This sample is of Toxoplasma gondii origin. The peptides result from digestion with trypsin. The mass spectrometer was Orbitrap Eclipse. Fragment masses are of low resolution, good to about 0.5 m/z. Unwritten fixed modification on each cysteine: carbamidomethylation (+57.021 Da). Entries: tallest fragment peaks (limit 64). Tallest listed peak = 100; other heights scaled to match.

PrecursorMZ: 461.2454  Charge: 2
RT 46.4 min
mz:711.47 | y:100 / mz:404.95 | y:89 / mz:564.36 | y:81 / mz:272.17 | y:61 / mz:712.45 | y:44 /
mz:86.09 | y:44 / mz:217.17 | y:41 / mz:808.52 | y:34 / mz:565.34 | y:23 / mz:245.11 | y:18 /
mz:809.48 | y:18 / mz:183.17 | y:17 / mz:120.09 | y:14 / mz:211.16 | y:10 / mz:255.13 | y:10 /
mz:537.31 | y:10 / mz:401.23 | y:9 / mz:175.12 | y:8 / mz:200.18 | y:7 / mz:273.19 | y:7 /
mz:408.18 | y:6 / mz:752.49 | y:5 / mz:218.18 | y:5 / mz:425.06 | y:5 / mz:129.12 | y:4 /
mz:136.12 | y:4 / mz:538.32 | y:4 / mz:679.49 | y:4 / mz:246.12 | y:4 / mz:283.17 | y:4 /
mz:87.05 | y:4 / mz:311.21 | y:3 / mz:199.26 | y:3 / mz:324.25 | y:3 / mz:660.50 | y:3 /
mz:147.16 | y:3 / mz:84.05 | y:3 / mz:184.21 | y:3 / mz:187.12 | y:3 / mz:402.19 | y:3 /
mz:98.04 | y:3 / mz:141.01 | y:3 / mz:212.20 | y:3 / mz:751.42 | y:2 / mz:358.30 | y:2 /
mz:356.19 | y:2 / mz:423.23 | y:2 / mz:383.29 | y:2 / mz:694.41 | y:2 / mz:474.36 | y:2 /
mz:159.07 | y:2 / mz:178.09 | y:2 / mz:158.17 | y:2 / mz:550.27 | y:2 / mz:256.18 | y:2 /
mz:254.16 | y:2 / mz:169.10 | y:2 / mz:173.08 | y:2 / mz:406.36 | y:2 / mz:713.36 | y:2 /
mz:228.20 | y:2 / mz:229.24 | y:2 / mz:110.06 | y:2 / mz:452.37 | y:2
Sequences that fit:
- LPFYEPR (0.99)
Modifications: none
Calculated mass: 920.4756 Da
Precursor mass error: +0.7 ppm
Matched intensity: 70%
Cleavages seen: 6 of 6
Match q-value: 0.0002
Species: Toxoplasma gondii
Stretches of unproven order: none
Annotation:
- F immonium, 120.09
- Y immonium, 136.12
- y1-17, 158.17
- y1, 175.12
- a2, 183.17
- b2, 211.16
- y2-18, 254.16
- y2-17, 255.13
- y2, 272.17
- y5(2+), 356.19
- b3, 358.30
- y3-18, 383.29
- y3, 401.23
- y3+i, 402.19
- y6(2+), 404.95
- y4, 564.36
- y4+i, 565.34
- y5-17, 694.41
- y5, 711.47
- y5+i, 712.45
- y6, 808.52
- y6+i, 809.48